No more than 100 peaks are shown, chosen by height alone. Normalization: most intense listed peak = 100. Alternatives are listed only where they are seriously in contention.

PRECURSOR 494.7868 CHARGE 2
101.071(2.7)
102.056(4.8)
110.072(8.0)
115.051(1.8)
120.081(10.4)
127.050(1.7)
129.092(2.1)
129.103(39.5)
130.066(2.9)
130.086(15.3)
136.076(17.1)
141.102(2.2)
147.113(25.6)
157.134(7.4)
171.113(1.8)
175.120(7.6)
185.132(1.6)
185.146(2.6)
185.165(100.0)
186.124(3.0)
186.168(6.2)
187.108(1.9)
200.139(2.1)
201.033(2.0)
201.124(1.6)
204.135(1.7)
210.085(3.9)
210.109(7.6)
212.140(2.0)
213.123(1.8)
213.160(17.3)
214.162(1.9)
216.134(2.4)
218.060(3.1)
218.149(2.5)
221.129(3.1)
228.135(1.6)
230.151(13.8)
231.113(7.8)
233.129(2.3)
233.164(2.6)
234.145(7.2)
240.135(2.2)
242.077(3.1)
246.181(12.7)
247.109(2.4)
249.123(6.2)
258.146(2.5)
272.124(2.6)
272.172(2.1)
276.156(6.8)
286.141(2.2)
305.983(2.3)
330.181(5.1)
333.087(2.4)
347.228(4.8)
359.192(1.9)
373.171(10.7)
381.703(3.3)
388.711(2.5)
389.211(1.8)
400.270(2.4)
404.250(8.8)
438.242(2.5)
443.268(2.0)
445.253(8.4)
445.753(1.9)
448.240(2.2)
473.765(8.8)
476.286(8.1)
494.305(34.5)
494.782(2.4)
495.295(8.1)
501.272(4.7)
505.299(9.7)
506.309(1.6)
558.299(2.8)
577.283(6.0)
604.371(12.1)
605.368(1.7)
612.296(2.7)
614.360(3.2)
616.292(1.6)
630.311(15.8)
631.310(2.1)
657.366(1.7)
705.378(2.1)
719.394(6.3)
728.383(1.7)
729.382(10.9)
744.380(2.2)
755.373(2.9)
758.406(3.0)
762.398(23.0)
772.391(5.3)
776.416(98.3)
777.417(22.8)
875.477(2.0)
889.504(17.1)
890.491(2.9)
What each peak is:
185.165	a2
776.416	y7
129.103	y1-H2O
147.113	y1
777.417	y7 isotope
213.160	b2
889.504	y8
130.086	y1-NH3
230.151	internal TK
604.371	y5
373.171	internal GDVT
505.299	y4
404.250	y3
445.253	y8++
276.156	y2
719.394	y6
186.168	a2 isotope
102.056	imm(E)
758.406	y7-H2O
272.124	internal GDV
388.711	y7++
258.146	y2-H2O
286.141	internal IGD
212.140	internal TK-H2O
359.192	internal TKE
445.753	y8++ isotope
214.162	b2 isotope
171.113	internal IG
389.211	y7++ isotope
201.124	internal VT
Proposed peptide: VIGDVTKEK 99%
Modifications: none | Mass error: -1.0 ppm | Share of listed intensity explained: 57% | Bond coverage: 8 of 8 | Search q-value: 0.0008 | Protein: GMP synthase [glutamine-hydrolyzing] (guaA, Q18CT8) | Protein's organism: Clostridioides difficile | Neutral mass: 987.559 Da

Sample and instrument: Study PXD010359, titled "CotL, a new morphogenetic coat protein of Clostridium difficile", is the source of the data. The sample was taken from Clostridioides difficile 630. Conditions of this sample: strain: 630; material: spores; extract: total spore proteins, urea 8 M. Enzyme: trypsin. These are HCD spectra acquired on Q Exactive HF.